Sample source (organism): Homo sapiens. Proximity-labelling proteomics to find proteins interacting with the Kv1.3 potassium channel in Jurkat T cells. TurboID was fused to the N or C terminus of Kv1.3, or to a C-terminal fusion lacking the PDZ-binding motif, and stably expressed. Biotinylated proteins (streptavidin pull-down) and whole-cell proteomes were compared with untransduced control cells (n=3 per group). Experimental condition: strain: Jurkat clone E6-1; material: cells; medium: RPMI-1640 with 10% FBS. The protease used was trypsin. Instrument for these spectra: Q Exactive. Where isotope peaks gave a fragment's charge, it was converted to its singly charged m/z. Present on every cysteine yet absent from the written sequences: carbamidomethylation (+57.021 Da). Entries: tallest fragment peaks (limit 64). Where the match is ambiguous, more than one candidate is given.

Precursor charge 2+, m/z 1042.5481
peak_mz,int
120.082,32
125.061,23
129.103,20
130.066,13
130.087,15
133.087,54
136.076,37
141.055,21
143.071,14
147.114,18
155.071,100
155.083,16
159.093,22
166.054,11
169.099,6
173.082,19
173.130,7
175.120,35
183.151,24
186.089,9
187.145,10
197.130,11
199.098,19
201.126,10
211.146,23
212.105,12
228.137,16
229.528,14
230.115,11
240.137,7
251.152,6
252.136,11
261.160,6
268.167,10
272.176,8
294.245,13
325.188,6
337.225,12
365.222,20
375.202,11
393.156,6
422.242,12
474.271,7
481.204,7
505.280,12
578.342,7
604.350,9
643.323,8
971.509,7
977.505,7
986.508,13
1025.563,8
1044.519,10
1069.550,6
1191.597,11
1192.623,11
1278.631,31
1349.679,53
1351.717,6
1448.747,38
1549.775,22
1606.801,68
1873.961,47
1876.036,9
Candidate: LPGPLGTVASFQQWQVAER
Posterior probability: 0.99
Lower-ranked matches: none
Molecular formula: C95H146N26O27 | Matched intensity: 49% | Bonds covered: 13 of 18 | Source protein: Protein mono-ADP-ribosyltransferase PARP10 (PARP10, Q53GL7) | Species: Homo sapiens | Precursor neutral mass: 2083.082 Da | Stretches of unproven order: L1-P2, Q12-Q15, A17-E18
Assignments: 175.120 is y1 | 375.202 is y3 | 474.271 is y4 | 1044.519 is y8 | 1191.597 is y9 | 1278.631 is y10 | 1349.679 is y11 | 1448.747 is y12 | 1549.775 is y13 | 1606.801 is y14 | 1873.961 is y17 | 211.146 is b2 | 268.167 is b3 | 365.222 is b4 | 977.505 is y18-NH3(2+) | 183.151 is a2 | 337.225 is a4 | 155.083 is internal PG | 173.130 is internal TV-CO | 201.126 is internal TV | 228.137 is internal QV | 252.136 is internal PGP | 325.188 is internal GPLG | 422.242 is internal PGPLG | 120.082 is imm F | 159.093 is imm W